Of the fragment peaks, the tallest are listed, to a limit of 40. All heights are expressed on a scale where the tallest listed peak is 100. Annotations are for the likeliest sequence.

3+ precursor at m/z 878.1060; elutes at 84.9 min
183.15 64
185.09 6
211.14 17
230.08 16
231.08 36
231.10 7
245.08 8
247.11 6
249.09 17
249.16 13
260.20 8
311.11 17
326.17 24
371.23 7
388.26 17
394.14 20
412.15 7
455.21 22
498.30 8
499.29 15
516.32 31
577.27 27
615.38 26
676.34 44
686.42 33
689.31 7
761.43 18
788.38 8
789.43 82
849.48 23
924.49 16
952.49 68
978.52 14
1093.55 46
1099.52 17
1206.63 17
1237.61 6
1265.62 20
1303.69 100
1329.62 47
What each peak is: 183.15 int PI-CO, 211.14 int PI, 231.08 int M[Oxidation]T-H2O, 231.10 int TE, 245.08 int DE, 249.09 int M[Oxidation]T, 260.20 y2+, 311.11 int YM[Oxidation], 326.17 int PID, 371.23 y3-NH3+, 388.26 y3+, 394.14 int YM[Oxidation]T-H2O, 412.15 int YM[Oxidation]T, 455.21 int EPID, 498.30 y4-H2O+, 499.29 y4-NH3+, 516.32 y4+, 577.27 b5+, 615.38 y5+, 676.34 b6+, 686.42 y6+, 689.31 int PIDEYA, 761.43 a7+, 789.43 b7+, 849.48 y7+, 924.49 a8+, 952.49 b8+, 978.52 y8+, 1093.55 y9+, 1099.52 b9+, 1206.63 y10+, 1265.62 b11-CH4SO+, 1303.69 y11+, 1329.62 b11+
Candidate: SRGFEVLYM[Oxidation]TEPIDEYAVQQLK
ID confidence: 0.99
Mods: oxidation on M9
Molecular formula: C118H182N28O38S
Precursor mass error: +2.7 ppm
Explained intensity: 94%
Bond coverage: 15 of 21
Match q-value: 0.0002
Precursor neutral mass: 2631.296 Da

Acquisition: The enzyme used for digestion was trypsin. Mass spectrometer used: Q Exactive.